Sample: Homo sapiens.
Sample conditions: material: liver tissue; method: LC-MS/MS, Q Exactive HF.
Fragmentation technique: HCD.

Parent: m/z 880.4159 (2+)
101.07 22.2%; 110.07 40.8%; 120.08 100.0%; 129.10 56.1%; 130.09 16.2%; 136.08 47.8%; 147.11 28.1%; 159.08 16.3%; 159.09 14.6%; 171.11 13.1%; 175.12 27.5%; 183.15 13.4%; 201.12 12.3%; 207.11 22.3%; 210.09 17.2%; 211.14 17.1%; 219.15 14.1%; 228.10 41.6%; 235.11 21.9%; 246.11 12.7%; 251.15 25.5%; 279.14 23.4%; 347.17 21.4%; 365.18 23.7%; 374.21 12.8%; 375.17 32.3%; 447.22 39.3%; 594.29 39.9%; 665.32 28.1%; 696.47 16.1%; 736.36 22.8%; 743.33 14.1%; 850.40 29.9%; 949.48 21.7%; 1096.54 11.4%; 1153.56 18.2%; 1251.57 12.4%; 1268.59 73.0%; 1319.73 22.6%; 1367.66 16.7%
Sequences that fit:
1. ASSFVN[+0.9840]GFVNAAFGQDK, 99%
Modified residues: deamidation on N6
Formula: C79H114N20O26
Theoretical neutral mass: 1758.8213 Da
Precursor mass error: -2.3 ppm
Share of listed intensity explained: 66%
Species: Homo sapiens
Precursor neutral mass: 1758.817 Da
Annotated peaks:
  101.07 imm Q
  120.08 imm F
  129.10 y1-H2O+
  130.09 y1-NH3+
  147.11 y1+
  159.08 b2+
  207.11 int. SF-CO
  228.10 b3-H2O+
  235.11 int. SF
  246.11 b3+
  347.17 int. AAFG
  375.17 b4-H2O+
  447.22 y4+
  594.29 y5+
  665.32 y6+
  736.36 y7+
  850.40 y8+
  949.48 y9+
  1096.54 y10+
  1153.56 y11+
  1251.57 y12-NH3+
  1268.59 y12+
  1367.66 y13+